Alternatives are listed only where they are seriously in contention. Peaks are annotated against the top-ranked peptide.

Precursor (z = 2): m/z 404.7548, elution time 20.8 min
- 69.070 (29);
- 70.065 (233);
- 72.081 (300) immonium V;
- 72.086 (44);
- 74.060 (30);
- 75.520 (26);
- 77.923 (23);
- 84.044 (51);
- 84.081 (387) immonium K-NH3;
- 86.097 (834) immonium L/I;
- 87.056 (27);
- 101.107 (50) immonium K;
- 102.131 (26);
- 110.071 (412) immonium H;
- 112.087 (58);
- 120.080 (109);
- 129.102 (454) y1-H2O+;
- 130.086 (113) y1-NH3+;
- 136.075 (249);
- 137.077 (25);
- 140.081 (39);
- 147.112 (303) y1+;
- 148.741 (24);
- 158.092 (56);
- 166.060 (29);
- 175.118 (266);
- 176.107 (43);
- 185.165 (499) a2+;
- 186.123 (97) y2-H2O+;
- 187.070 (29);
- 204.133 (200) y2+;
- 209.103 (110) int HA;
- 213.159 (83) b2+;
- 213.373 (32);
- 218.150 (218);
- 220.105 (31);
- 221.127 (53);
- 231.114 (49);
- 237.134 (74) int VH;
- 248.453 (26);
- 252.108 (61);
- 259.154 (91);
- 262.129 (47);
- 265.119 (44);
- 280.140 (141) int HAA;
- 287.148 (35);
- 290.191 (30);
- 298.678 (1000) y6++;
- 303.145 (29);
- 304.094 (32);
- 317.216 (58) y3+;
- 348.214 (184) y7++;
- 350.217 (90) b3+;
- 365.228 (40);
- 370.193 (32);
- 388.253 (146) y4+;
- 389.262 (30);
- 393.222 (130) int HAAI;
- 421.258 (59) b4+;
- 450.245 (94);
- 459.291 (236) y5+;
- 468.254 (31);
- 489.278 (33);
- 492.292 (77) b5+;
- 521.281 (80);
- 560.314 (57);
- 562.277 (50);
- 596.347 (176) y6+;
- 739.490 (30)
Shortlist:
#1 IVHAAIGK (confident)
Modified residues: none | Elemental formula: C37H65N11O9 | Precursor error: -2.0 ppm | Explained intensity: 70% | Bond coverage: 7 of 7

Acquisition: organism=Maribacter sp. MAR_2009_72. Experimental condition: strain: MAR_2009_72 (DSM 29384); material: cells; medium: HaHa_100V with 0.3 g/L casamino acids; treatment: galactose; dose: 2 g/L; time: harvest at OD600 0.25. Proteins were subjected to digestion with trypsin. Instrument: Q Exactive HF, HCD.